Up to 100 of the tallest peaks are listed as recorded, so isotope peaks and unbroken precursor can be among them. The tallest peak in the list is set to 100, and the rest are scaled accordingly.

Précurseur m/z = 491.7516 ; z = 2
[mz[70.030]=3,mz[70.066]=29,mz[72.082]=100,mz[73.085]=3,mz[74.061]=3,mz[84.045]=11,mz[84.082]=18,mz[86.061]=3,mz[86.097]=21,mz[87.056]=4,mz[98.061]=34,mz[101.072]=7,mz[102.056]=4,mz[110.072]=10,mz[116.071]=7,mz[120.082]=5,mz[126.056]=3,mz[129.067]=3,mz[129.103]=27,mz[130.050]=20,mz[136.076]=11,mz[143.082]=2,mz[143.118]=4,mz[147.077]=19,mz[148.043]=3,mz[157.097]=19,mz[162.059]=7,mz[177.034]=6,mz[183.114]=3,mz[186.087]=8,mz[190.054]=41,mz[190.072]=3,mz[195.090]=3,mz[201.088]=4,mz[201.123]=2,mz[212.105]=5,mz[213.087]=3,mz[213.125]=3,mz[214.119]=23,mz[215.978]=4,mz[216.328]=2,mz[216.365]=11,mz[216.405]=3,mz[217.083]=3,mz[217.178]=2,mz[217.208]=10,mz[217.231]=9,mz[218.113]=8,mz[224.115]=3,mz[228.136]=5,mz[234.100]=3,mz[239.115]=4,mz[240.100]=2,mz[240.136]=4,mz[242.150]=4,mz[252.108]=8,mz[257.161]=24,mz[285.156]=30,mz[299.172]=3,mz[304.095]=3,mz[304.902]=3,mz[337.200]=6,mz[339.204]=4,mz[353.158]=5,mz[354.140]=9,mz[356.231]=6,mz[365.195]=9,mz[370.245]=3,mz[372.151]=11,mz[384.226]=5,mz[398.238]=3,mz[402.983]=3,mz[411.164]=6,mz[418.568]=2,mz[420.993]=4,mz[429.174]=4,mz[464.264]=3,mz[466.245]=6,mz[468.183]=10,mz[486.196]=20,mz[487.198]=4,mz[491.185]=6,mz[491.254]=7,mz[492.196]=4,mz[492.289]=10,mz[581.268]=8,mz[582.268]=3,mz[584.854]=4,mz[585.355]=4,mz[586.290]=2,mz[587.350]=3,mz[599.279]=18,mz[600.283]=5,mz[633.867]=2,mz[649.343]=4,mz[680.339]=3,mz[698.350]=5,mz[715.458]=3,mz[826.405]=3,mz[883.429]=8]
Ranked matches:
1. VGGAVLGGHTD 99%
Modified residues: none; Chemical formula: C41H67N13O15; Mass error: +0.7 ppm; Share of listed intensity explained: 51%; Bond coverage: 8 of 10; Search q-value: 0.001; From protein: Uncharacterized protein (HERILL_LOCUS8358, A0A7R8URQ8); Position in protein: 187-197; Organism: Hermetia illucens; Residues the ladder does not order: H9-D11
Assignments:
72.082 V immonium
73.085 V immonium+i
74.061 T immonium
86.097 L/I immonium
101.072 internal GA-CO
110.072 H immonium
129.067 internal GA
129.103 a2
157.097 b2
186.087 internal GGA
195.090 internal GH
214.119 b3
217.083 y2-H2O
228.136 internal GAV
239.115 internal HT
252.108 internal GGH
257.161 a4
285.156 b4
353.158 internal GGHT
354.140 y3-H2O
356.231 a5
365.195 internal LGGH
372.151 y3
384.226 b5
411.164 y4-H2O
429.174 y4
468.183 y5-H2O
486.196 y5
487.198 y5+i
581.268 y6-H2O
582.268 y6-H2O+i
599.279 y6
600.283 y6+i
680.339 y7-H2O
698.350 y7
826.405 y9
883.429 y10

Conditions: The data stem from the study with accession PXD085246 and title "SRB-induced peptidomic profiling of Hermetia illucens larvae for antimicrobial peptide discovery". Sample organism: Hermetia illucens. The study looks for antimicrobial peptides that black soldier fly larvae make when challenged with the sulfate-reducing bacterium Desulfovibrio vulgaris. Fifth-instar larvae injected with D. vulgaris were compared with untreated control larvae by peptidomics, and upregulated peptides were screened as antimicrobial candidates. Sample details: material: whole larvae; time: fifth-instar larvae, 24 h after challenge; treatment: untreated control; extract: 8 M urea lysate, ultrafiltration filtrate (peptides). The peptides went into the measurement without being digested by a protease. Instrument: Q Exactive HF-X (fragmentation by HCD).